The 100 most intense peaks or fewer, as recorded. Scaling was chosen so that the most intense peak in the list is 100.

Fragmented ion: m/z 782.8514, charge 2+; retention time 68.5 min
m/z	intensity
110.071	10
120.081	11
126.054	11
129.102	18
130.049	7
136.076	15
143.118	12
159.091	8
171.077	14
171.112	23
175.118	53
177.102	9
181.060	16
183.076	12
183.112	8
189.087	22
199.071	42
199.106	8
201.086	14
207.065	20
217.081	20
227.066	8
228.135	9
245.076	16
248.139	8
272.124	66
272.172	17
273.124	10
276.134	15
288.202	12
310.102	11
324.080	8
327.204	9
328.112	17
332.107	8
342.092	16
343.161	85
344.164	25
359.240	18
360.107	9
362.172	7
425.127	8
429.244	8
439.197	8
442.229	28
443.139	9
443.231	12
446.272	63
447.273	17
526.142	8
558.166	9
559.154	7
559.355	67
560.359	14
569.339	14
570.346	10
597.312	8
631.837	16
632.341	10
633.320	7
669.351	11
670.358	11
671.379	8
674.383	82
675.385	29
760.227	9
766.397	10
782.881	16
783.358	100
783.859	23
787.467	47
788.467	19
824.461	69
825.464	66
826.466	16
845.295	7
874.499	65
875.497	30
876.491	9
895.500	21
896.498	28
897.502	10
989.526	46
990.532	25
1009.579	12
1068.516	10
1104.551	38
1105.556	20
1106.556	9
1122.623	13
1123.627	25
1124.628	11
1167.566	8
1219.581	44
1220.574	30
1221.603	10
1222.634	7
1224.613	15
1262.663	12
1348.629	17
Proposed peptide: ESEDDDSLDISAIR (almost certain, 99%)
Calculated monoisotopic mass: 1563.6900 Da
Precursor mass error: -1.1 ppm
Explained intensity: 44%
Cleavages seen: 12 of 13
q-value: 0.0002
Order not fixed by the main ion series: E1-S2
Annotated peaks: y1 175.12 | a2 189.09 | b2-H2O 199.07 | b2 217.08 | internal ED-H2O 227.07 | internal ED 245.08 | y2 288.20 | b3-H2O 328.11 | internal SED 332.11 | y3 359.24 | y4-NH3 429.24 | b4-H2O 443.14 | y4 446.27 | y4 M+1 447.27 | b5-H2O 558.17 | y5 559.36 | y5 M+1 560.36 | y6 674.38 | y6 M+1 675.39 | b7-H2O 760.23 | y7 787.47 | y7 M+1 788.47 | y8 874.50 | y8 M+1 875.50 | y9 989.53 | y9 M+1 990.53 | y10 1104.55 | y10 M+1 1105.56 | y10 M+2 1106.56 | y11 1219.58 | y11 M+1 1220.57 | y12 1348.63

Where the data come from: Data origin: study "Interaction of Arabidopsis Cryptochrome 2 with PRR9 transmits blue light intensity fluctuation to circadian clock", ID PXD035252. Species of origin: Arabidopsis thaliana. Two-week-old PRR9:PRR9-GFP seedlings, 5 h blue light; GFP-Trap immunoprecipitation, on-bead trypsin digestion; 20 cm EASY-Spray C18 nanoLC, 75 min gradient; Orbitrap Fusion Lumos DDA with HCD; Proteome Discoverer 2.4 with phosphorylation as variable modification. The proteins were cleaved with trypsin. Acquisition details: instrument Orbitrap Fusion Lumos, fragmentation HCD.